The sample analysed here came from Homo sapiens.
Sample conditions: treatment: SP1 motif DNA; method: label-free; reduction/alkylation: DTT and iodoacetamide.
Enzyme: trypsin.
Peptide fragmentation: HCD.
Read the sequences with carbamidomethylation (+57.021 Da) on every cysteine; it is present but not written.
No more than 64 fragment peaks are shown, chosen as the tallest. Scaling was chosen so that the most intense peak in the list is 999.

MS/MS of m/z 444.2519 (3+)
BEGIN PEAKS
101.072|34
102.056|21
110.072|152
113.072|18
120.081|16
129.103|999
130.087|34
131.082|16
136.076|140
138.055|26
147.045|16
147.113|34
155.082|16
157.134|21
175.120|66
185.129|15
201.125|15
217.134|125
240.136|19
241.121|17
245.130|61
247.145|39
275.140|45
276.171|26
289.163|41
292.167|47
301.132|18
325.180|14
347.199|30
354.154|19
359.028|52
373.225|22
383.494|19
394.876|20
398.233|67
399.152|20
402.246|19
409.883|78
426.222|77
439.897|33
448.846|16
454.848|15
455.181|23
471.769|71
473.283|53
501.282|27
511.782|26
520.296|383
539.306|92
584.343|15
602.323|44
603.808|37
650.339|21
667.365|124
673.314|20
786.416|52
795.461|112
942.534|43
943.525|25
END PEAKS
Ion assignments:
y1+: 175.120
y2+: 289.163
y3+: 426.222
y4+: 539.306
y5+: 667.365
y6+: 795.461
y6++: 398.233
y7+: 942.534
y7++: 471.769
y8++: 520.296
y8+++: 347.199
y9++: 584.343
b2+: 292.167
y5-NH3+: 650.339
y8-NH3++: 511.782
b2-NH3+: 275.140
int. PF-CO: 217.134
int. PF: 245.130
int. FK: 276.171
int. KPF: 373.225
int. PFKQ: 501.282
imm. Q: 101.072
imm. H: 110.072
imm. F: 120.081
imm. Y: 136.076
ID: YKPFKQLHNR (confidence 99%)
Formula: C62H95N19O14 | Mass error: +2.5 ppm | Intensity explained: 50% | Bond coverage: 9 of 9 | From protein: Poly [ADP-ribose] polymerase 1 (PARP1, P09874)